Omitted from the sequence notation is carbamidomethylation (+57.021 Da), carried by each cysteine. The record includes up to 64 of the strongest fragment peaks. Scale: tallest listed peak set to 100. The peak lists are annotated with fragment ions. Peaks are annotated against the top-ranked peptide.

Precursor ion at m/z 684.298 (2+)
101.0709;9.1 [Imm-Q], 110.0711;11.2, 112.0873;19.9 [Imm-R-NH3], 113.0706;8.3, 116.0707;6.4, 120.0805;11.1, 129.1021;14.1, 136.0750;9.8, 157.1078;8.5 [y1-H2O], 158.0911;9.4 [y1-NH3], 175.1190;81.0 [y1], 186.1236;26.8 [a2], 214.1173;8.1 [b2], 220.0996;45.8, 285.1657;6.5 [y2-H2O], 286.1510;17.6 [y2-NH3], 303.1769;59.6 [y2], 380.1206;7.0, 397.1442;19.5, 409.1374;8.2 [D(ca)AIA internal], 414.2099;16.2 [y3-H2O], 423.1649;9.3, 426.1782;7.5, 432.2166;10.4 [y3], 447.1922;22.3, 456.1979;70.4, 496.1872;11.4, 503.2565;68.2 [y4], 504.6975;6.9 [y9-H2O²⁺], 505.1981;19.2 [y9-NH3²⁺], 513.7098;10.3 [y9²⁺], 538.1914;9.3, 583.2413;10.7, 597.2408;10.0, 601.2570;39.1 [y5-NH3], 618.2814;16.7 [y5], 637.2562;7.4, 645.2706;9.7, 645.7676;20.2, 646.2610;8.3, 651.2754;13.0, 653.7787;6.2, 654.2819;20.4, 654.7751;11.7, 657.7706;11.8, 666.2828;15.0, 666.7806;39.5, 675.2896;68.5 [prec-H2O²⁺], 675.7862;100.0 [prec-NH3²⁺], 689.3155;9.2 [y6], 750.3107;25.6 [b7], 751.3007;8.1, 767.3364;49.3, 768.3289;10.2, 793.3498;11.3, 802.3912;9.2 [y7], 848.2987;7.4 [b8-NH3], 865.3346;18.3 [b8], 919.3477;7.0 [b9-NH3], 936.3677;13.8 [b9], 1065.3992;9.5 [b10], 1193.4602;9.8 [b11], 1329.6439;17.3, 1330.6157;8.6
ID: NVQDAIADAEQR, carrying a calcium ion in place of two protons (+37.947 Da) at an undetermined site
Chance of being right: 90%
From protein: Keratin, type II cytoskeletal 2 epidermal (KRT2, P35908) | Position in protein: 419-430 | Organism: Homo sapiens | Observed mass: 1366.581 Da

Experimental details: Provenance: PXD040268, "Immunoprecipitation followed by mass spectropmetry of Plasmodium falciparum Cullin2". The sample material stems from Plasmodium falciparum 3D7. Conditions of this sample: material: asexual blood-stage parasites (saponin-isolated); extract: anti-HA immunoprecipitate. The digesting enzyme was trypsin. Instrument and fragmentation method: Q Exactive HF, HCD.